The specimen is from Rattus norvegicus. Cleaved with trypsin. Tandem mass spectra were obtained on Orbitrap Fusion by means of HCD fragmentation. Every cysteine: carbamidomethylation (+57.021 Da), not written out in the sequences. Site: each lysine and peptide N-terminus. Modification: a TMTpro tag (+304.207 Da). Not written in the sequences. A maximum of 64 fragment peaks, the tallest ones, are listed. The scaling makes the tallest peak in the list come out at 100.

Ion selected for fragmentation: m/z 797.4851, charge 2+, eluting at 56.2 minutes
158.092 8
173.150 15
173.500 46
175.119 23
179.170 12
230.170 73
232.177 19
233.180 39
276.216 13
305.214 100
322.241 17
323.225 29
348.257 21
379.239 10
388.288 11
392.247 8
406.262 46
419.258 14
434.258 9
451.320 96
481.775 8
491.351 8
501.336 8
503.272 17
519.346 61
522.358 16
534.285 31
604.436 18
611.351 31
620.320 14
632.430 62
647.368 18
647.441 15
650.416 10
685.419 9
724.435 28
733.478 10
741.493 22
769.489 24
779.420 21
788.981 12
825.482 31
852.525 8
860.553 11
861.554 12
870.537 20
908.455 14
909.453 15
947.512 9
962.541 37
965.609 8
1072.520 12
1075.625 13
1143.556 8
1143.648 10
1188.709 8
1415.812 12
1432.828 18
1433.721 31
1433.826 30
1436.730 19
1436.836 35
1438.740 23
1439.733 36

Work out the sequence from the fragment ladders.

Precursor m/z 797.4851, charge 2+, neutral mass 1592.956 Da.

y series, read from the C-terminus, beginning at water plus a proton (19.018):
y1 451.320: +432.302 = K(+304.21)
y2 611.351: +160.031 = C(+57.02)
y3 724.435: +113.084 = L/I
y4 825.482: +101.047 = T
y5 962.541: +137.059 = H
y6 1075.625: +113.084 = L/I
y7 1188.709: +113.084 = L/I
From the end of the y ladder to the whole peptide (MH+): 405.25 = T with the terminal +304.21

Start at 1.007 (a proton) and follow the b series from the N-terminus:
b1 406.262: +405.255 = T with the terminal +304.21
b2 519.346: +113.084 = L/I
b3 632.430: +113.084 = L/I
b4 769.489: +137.059 = H
b5 870.537: +101.048 = T
b7 1143.648: +273.111 = a gap, perhaps C(+57.02) + L/I, or S + W
Remaining mass between the last b ion and MH+ - H2O: 432.30 = K(+304.21)

We match the spectrum to TLLHTLCK, calculated mass 1592.957 Da. Caveat: nothing in these steps tells L from I.

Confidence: high, 99%
Identified fragments: 451.320 y1 | 611.351 y2 | 724.435 y3 | 825.482 y4 | 962.541 y5 | 481.775 y5 2+ | 1075.625 y6 | 1188.709 y7 | 406.262 b1 | 519.346 b2 | 632.430 b3 | 769.489 b4 | 870.537 b5 | 1143.648 b7 | 501.336 b2-H2O | 852.525 b5-H2O | 965.609 b6-H2O | 491.351 a2 | 604.436 a3 | 741.493 a4 | 305.214 intact tag